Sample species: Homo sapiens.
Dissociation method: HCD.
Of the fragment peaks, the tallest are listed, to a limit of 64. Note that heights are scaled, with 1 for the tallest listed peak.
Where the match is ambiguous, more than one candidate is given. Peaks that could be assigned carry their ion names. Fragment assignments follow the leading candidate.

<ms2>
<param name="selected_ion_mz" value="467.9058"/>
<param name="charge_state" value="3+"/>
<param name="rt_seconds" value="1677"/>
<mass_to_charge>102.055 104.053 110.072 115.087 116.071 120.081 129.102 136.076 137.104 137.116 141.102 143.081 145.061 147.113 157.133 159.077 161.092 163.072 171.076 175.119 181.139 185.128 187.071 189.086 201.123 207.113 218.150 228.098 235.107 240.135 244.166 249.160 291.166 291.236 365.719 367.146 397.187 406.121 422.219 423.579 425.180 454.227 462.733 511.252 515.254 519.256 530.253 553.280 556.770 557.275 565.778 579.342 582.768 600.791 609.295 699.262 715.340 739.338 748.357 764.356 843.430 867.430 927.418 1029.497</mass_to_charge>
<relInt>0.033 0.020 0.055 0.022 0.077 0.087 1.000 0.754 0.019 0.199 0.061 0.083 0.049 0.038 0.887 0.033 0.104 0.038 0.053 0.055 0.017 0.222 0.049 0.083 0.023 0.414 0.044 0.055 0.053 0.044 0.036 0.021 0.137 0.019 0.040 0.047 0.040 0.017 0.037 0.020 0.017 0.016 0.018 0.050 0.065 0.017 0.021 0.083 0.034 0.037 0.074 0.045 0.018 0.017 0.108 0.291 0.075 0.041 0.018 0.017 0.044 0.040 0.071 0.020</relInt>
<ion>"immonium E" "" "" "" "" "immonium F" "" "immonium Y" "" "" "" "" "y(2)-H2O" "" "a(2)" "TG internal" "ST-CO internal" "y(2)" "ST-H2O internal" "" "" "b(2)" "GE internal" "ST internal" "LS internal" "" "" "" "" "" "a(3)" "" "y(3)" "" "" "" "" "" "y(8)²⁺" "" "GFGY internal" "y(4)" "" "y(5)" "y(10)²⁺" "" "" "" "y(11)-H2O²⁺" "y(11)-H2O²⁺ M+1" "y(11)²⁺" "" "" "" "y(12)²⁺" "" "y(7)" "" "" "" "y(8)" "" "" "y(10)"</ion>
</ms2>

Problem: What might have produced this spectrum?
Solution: ALSTGEKGFGYKGS (near certain, 99%)

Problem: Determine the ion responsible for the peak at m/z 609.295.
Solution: The ion y(12)²⁺ gives the peak at m/z 609.295; it corresponds to the last 12 residues (STGEKGFGYKGS), charge 2+.

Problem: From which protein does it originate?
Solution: Peptidyl-prolyl cis-trans isomerase A (PPIA, P62937), residues 38 to 51.

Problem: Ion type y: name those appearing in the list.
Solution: y2, y3, y4, y5, y7, y8, y10, y11 and y12.